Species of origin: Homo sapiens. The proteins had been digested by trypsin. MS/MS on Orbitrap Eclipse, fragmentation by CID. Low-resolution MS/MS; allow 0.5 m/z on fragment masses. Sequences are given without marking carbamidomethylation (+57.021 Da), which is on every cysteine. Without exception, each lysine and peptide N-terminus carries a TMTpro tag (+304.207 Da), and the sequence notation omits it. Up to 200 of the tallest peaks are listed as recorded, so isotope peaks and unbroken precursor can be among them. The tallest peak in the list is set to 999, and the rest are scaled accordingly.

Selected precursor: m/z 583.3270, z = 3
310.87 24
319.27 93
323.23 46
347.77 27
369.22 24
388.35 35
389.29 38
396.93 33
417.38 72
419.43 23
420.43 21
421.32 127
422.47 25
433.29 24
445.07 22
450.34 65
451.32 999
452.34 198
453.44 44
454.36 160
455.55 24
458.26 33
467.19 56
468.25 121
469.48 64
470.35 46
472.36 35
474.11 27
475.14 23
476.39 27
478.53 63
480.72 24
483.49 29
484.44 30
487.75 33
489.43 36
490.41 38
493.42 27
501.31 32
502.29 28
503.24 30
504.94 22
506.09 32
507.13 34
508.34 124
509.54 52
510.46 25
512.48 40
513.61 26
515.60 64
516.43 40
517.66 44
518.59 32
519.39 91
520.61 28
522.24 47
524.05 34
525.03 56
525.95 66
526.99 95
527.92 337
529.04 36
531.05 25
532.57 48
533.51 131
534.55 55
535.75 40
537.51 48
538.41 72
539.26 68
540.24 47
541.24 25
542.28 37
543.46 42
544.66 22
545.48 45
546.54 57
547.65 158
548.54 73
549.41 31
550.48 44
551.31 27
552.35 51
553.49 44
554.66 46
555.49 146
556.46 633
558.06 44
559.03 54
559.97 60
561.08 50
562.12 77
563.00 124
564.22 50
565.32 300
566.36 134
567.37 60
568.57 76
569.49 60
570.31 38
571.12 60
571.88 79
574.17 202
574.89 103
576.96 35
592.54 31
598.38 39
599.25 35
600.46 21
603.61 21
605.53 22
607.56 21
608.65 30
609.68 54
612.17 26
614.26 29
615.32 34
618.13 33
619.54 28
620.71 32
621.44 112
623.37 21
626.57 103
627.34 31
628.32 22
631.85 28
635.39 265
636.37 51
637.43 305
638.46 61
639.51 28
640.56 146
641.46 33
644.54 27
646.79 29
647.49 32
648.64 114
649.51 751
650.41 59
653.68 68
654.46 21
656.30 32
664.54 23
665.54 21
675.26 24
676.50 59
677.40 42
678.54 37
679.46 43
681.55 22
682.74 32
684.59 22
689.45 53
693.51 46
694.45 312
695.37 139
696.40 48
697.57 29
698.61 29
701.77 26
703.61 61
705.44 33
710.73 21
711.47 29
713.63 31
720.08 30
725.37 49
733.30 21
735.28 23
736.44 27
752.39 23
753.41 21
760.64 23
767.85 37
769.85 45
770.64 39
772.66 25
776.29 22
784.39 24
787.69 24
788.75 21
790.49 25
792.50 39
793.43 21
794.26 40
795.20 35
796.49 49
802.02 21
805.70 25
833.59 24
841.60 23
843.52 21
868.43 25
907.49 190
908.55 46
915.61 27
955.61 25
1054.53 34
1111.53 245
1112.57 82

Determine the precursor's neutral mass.
1746.959 Da [(m/z − 1.00728) × 3].

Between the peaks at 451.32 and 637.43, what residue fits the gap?
A difference of 186.11 is observed; it matches tryptophan (W), residue mass 186.08.

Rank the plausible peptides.
YPNLDFGWK
Conf.: almost certain
Also possible: -

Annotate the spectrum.
319.27 y(2)++, 421.32 y(4)++, 451.32 y(1), 452.34 y(1) iso1, 454.36 b(5)++, 468.25 b(1), 527.92 b(6)++, 556.46 b(7)++, 565.32 b(2), 566.36 b(2) iso1, 637.43 y(2), 638.46 y(2) iso1, 640.56 b(8)-H2O++ or y(8)++, 649.51 b(8)++, 694.45 y(3), 695.37 y(3) iso1, 792.50 b(4), 793.43 b(4) iso1, 907.49 b(5), 908.55 b(5) iso1, 1054.53 b(6), 1111.53 b(7), 1112.57 b(7) iso1

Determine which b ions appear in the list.
b1, b2, b4, b5, b6, b7 and b8.

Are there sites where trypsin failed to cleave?
The peptide contains none.

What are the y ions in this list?
y1, y2, y3 and y4.

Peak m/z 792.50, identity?
m/z 792.50 is due to b(4), that is, the first 4 residues (YPNL), charge 1+.